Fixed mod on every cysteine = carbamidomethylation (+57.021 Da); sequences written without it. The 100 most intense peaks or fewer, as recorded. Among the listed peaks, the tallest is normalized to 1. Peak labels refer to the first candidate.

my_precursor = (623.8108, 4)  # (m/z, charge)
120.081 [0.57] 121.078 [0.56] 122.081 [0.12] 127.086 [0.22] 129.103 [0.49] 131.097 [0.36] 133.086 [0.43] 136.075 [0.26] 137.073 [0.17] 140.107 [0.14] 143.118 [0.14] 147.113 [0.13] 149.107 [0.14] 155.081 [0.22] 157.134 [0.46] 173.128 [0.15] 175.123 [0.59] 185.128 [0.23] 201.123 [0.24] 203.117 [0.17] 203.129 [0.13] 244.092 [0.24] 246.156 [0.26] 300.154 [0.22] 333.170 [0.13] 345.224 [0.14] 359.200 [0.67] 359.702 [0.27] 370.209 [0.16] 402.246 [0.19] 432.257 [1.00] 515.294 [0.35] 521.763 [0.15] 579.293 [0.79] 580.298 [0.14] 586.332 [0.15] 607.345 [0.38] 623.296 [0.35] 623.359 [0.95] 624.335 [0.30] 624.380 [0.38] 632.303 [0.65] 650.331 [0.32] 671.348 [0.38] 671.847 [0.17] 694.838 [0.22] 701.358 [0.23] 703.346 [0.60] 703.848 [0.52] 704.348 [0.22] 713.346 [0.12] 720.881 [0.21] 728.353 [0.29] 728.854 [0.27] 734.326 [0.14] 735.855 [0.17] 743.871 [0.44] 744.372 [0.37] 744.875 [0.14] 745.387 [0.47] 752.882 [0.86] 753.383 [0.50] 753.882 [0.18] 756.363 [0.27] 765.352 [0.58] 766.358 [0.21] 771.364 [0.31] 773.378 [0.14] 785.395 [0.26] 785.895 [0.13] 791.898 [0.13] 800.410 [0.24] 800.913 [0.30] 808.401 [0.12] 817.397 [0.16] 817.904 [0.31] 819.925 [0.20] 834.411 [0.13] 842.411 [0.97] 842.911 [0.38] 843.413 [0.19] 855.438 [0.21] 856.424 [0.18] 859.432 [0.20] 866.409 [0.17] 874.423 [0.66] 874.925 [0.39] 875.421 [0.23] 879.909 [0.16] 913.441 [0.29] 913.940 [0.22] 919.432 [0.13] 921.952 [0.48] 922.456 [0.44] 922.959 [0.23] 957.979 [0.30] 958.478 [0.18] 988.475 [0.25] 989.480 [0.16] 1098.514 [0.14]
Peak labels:
246.156	y2
345.224	y3
432.257	y4
579.293	y5
650.331	y6
765.352	y7
703.346	y12^2
752.882	y13^2
817.397	y14^2
874.423	y15^2
155.081	b2
370.209	b4
632.303	b6
745.387	b7
859.432	b8
988.475	b9
743.871	b13^2
800.410	b14^2
921.952	b16^2
773.378	b21^3
515.294	y5-64
586.332	y6-64
701.358	y7-64
671.348	y12-64^2
694.838	y12-17^2
720.881	y13-64^2
785.395	y14-64^2
808.401	y14-18^2
137.073	b2-18
728.353	b7-17
842.411	b8-17
791.898	b14-17^2
855.438	b15-18^2
913.441	b16-17^2
127.086	a2
244.092	int(NE)
120.081	immonium F
580.298	y5 13C
671.847	y12-64^2 13C
703.848	y12^2 13C
704.348	y12^2 13C2
744.372	b13^2 13C
744.875	b13^2 13C2
753.383	y13^2 13C
753.882	y13^2 13C2
766.358	y7 13C
785.895	y14-64^2 13C
800.913	b14^2 13C
817.904	y14^2 13C
843.413	b8-17 13C
874.925	y15^2 13C
875.421	y15^2 13C2
913.940	b16-17^2 13C
922.456	b16^2 13C
922.959	b16^2 13C2
989.480	b9 13C
Peptide candidates: {"GPSKDFINEVERNLQDAM(+15.99)SVAR": "almost certain, 99%"}
Formula: C104H170N32O37S; Share of listed intensity explained: 61%; Bonds covered: 16 of 21; Protein match: T-complex protein 1 subunit gamma (CCT3, Q84WV1)

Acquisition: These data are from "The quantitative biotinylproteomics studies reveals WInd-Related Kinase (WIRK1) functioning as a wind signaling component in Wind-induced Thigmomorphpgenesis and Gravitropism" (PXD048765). The sample was prepared from Arabidopsis thaliana. MS instrument: Orbitrap Fusion Lumos.